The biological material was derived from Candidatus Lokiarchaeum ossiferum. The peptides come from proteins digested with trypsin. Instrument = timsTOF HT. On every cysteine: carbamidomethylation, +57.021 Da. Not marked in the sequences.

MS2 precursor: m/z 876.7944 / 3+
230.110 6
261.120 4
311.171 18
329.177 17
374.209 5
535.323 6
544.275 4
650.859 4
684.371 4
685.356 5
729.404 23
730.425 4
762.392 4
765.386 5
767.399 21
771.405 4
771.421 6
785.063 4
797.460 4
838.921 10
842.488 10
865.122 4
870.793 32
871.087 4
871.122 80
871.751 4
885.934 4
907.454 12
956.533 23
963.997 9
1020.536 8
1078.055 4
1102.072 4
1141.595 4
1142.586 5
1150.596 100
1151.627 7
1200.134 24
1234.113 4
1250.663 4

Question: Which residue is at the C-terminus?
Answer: K = lysine.

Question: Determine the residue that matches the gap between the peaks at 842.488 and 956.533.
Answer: Difference 114.045, in line with asparagine (N) (residue mass 114.043).

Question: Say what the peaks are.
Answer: 535.323 = y4, 729.404 = y6 +GH, 842.488 = y7 +I, 956.533 = y8 +N, 650.859 = y12(2+), 765.386 = y15(2+) +GGD, 838.921 = y16(2+) +F, 907.454 = y17(2+) +H, 963.997 = y18(2+) +I, 1020.536 = y19(2+) +I, 1102.072 = y20(2+) +Y, 1150.596 = y21(2+) +P, 767.399 = y21(3+), 1200.134 = y22(2+) +V, 1250.663 = y23(2+) +T, 230.110 = b2 +QT, 329.177 = b3 +V, 1141.595 = y21-H2O(2+), 311.171 = b3-H2O, 684.371 = b6-H2O, 685.356 = b6-NH3, 797.460 = b7-H2O, 870.793 = p-H2O(3+), 871.122 = p-NH3(3+), 374.209 = PYI internal, 771.421 = PYIIHF internal

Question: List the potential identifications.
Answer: QTVPYIIHFGGDGSTVNIGHQFLK
Conf.: 0.99